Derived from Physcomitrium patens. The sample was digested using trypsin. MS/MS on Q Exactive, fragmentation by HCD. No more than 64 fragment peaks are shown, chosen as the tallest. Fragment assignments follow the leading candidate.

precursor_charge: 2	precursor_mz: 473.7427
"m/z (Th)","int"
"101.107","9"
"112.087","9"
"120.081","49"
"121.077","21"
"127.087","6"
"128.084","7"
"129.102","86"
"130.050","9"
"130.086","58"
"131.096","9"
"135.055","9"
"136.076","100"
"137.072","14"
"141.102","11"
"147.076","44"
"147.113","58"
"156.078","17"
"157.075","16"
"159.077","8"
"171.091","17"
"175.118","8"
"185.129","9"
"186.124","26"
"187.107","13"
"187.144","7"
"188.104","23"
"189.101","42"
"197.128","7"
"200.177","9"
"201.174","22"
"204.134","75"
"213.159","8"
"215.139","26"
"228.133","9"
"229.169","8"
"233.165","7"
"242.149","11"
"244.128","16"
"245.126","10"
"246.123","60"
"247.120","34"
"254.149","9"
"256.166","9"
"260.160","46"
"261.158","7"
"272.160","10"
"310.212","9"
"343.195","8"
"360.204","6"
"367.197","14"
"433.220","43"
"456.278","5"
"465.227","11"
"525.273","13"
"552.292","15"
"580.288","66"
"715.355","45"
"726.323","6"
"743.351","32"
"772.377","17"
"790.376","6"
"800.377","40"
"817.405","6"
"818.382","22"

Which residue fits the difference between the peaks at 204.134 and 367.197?
The step is 163.063; tyrosine (Y) has residue mass 163.063 and matches it.

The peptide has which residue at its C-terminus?
The residue is lysine (K).

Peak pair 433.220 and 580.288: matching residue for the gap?
A difference of 147.068 is observed; it matches phenylalanine (F), residue mass 147.068.

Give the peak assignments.
147.113 [y1 +K] | 204.134 [y2 +G] | 367.197 [y3 +Y] | 790.376 [y6 +FEF] | 433.220 [b3 +RFE] | 580.288 [b4 +F] | 743.351 [b5 +Y] | 800.377 [b6 +G] | 129.102 [y1-H2O] | 130.086 [y1-NH3] | 186.124 [y2-H2O] | 187.107 [y2-NH3] | 726.323 [b5-NH3] | 552.292 [a4] | 715.355 [a5] | 772.377 [a6] | 465.227 [precursor-NH3++] | 101.107 [imm K] | 112.087 [imm R-NH3] | 120.081 [imm F] | 136.076 [imm Y]

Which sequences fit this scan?
RFEFYGK
Match probability: 0.98

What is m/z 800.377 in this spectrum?
The signal at m/z 800.377 is annotated b6: the first 6 residues (RFEFYG), charge 1+.

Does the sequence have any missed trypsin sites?
1 missed, following R1.

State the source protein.
Photosystem I reaction center subunit III (LOC112274119, A0A2K1IR80), residues 137 to 143.